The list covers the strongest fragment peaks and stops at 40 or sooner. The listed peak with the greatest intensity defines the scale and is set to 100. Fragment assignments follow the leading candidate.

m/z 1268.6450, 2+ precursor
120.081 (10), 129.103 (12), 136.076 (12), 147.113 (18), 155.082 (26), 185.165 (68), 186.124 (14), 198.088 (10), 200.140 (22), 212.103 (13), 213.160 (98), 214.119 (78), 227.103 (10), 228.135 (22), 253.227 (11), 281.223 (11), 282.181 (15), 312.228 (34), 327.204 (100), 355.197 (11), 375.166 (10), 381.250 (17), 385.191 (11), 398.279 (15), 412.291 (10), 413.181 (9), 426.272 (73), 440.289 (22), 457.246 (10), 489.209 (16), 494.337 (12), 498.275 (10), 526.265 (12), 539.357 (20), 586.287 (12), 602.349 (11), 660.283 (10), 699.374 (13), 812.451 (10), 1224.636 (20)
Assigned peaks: 147.113 y1 +K, 457.246 y3 +YF, 586.287 y4 +E, 699.374 y5 +I, 812.451 y6 +L, 1224.636 y9 +PEW, 213.160 b2 +VI, 312.228 b3 +V, 426.272 b4 +N, 539.357 b5 +I, 129.103 y1-H2O, 185.165 a2, 398.279 a4, 155.082 int(PG), 186.124 int(VN-CO), 200.140 int(NI-CO), 212.103 int(PN), 214.119 int(VN), 227.103 int(PE), 228.135 int(NI), 327.204 int(IVN), 375.166 int(PNY), 413.181 int(PEW), 440.289 int(IVNI), 489.209 int(PNYN), 526.265 int(PEWL), 660.283 int(PGMPNY), 120.081 imm F, 136.076 imm Y
First choice: VIVNIPGMPNYNPEWLIEYFK (prob. 0.99)
Chemical formula: C122H178N26O31S
Theoretical neutral mass: 2535.2872 Da
Source protein: Clathrin heavy chain (NCU02510, Q7SHV2)
Location: 643-663
Taxon: Neurospora crassa
Observed mass: 2535.275 Da
Order not shown by the fragments: V1-I2, P6-N12, P13-W15, Y19-F20

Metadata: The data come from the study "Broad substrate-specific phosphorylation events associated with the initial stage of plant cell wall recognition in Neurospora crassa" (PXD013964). The origin of the sample is Neurospora crassa. Sample conditions: strain: FGSC 2489; genotype: wild type; medium: Vogel's salts, pre-grown on 2% sucrose; treatment: cellobiose; dose: 0.5%; time: 2 minute. enzyme=trypsin. Tandem mass spectra were obtained on Q Exactive.